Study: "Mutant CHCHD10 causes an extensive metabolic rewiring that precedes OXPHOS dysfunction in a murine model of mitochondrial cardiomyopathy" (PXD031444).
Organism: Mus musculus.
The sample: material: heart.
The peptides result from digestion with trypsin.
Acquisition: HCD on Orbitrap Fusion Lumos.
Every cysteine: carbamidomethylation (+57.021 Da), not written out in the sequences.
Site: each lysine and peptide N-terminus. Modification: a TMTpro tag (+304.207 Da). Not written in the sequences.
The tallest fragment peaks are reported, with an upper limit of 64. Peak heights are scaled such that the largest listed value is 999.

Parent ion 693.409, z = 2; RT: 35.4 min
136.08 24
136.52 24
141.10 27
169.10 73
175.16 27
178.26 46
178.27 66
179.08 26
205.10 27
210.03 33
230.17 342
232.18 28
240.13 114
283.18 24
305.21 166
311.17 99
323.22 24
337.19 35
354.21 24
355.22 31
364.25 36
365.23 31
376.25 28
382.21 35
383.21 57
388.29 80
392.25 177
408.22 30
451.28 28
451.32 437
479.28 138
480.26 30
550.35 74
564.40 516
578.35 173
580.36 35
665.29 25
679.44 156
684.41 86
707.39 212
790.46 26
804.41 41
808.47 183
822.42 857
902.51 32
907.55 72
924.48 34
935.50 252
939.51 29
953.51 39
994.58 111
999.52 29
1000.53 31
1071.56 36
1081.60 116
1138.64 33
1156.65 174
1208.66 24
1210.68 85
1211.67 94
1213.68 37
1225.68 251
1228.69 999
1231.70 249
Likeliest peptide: SSVEDIK - 50%; or SSVEDLK - 50%
What each peak is (best match):
136.08 24 ?
136.52 24 ?
141.10 27 ?
169.10 73 ?
175.16 27 ?
178.26 46 ?
178.27 66 ?
179.08 26 ?
205.10 27 ?
210.03 33 ?
230.17 342 ?
232.18 28 ?
240.13 114 ?
283.18 24 ?
305.21 166 whole tag
311.17 99 ?
323.22 24 ?
337.19 35 ?
354.21 24 ?
355.22 31 ?
364.25 36 a1
365.23 31 ?
376.25 28 ?
382.21 35 ?
383.21 57 ?
388.29 80 ?
392.25 177 b1
408.22 30 ?
451.28 28 a2
451.32 437 y1
479.28 138 b2
480.26 30 ?
550.35 74 a3
564.40 516 y2
578.35 173 b3
580.36 35 ?
665.29 25 ?
679.44 156 y3
684.41 86 precursor-H2O++
707.39 212 b4
790.46 26 y4-H2O
804.41 41 b5-H2O
808.47 183 y4
822.42 857 b5
902.51 32 ?
907.55 72 y5
924.48 34 ?
935.50 252 b6
939.51 29 ?
953.51 39 ?
994.58 111 y6
999.52 29 ?
1000.53 31 ?
1071.56 36 ?
1081.60 116 ?
1138.64 33 ?
1156.65 174 ?
1208.66 24 ?
1210.68 85 ?
1211.67 94 ?
1213.68 37 ?
1225.68 251 ?
1228.69 999 ?
1231.70 249 ?